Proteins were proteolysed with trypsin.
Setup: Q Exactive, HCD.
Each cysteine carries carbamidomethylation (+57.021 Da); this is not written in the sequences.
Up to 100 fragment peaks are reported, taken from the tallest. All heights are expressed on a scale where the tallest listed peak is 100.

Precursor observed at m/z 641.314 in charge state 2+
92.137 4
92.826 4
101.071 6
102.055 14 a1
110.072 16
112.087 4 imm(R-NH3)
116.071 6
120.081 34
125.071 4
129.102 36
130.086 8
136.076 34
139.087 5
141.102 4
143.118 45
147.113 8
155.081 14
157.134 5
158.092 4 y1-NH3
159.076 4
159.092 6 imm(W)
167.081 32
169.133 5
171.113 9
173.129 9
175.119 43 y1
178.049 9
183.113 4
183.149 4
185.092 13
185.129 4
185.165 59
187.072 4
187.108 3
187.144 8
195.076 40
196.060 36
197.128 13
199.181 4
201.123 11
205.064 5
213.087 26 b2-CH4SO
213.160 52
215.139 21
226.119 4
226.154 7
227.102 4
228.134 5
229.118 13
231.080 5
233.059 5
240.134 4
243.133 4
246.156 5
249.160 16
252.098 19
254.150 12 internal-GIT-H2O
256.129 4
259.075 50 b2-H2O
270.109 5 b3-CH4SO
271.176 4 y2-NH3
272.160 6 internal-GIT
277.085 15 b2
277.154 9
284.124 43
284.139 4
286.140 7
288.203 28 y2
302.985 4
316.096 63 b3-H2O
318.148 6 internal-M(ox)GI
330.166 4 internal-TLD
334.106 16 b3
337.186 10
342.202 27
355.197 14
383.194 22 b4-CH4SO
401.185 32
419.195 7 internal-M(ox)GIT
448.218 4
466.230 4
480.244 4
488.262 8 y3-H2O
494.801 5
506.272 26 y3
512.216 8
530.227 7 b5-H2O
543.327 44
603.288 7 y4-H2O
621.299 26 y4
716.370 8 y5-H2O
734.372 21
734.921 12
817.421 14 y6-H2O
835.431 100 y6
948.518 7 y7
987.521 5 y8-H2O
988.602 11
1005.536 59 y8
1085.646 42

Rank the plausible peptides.
EM(ox)GITLDW(diox)IR
Estimated confidence: good, 90%

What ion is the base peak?
The ion at m/z 835.431 is y6, corresponding to the last 6 residues (TLDWIR), charge 1+.